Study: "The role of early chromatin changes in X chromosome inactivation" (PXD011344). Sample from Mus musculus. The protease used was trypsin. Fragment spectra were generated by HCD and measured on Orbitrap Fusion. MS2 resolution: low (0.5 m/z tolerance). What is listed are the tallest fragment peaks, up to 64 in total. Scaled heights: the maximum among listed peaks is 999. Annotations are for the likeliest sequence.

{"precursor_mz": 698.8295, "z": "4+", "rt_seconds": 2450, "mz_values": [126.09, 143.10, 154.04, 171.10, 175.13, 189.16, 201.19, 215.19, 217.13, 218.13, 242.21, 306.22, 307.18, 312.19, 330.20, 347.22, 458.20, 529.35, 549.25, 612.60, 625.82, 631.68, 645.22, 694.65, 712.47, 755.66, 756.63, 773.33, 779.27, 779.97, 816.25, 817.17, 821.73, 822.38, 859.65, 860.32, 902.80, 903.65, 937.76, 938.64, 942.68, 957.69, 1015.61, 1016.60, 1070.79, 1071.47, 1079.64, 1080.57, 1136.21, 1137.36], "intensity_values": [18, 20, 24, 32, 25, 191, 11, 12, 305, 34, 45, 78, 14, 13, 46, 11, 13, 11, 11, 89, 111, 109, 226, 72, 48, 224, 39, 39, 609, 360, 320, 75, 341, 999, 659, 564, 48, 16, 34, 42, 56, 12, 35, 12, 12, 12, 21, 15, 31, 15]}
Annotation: y1 (175.13) | a2 (189.16) | b2 (217.13) | y2 (306.22) | b3 (330.20) | y15^3+ (631.68) | p-H2O^4+ (694.65) | y17^3+ (712.47) | y18^3+ (755.66) | y19^3+ (779.27) | b14^2+ (821.73) | y21^3+ or y14-H2O^2+ (859.65) | y22^3+ (902.80)
Peptide call: SEIQAEQDRKVEEVRDAMENEMR [99%]
Formula: C111H186N36O44S2 | Monoisotopic mass: 2791.2865 Da | Precursor error: +0.9 ppm | Source protein: MICOS complex subunit Mic60 (Immt, Q8CAQ8) | Location: 457-479 | Neutral mass: 2791.289 Da | Residues the ladder does not order: Q7-D8, R9-V14, R15-E21